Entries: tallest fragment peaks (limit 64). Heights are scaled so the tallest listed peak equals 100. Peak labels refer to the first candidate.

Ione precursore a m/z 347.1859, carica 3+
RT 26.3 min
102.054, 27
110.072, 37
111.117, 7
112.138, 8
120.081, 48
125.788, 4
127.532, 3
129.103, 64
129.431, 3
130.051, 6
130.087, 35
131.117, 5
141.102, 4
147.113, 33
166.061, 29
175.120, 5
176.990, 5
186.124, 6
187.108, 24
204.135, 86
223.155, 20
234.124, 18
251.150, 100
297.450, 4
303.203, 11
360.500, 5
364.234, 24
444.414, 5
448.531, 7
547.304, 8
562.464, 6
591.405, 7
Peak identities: 147.113 y1, 204.135 y2, 303.203 y3, 251.150 b2, 364.234 b3, 129.103 y1-18, 130.087 y1-17, 186.124 y2-18, 187.108 y2-17, 223.155 a2, 102.054 E immonium, 110.072 H immonium
Proposed peptide: IHLEEDVGK
ID confidence: confident
Modifications: none
Cleavages seen: 5 of 8
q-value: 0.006
Neutral mass: 1038.536 Da
Residues whose order the peaks leave open: I1-H2, E4-D6

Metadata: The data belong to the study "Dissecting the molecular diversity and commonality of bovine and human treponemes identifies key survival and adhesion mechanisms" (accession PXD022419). The sample: organism: Treponema pedis; material: cell pellet. Cleavage enzyme: trypsin. The data come from Q Exactive.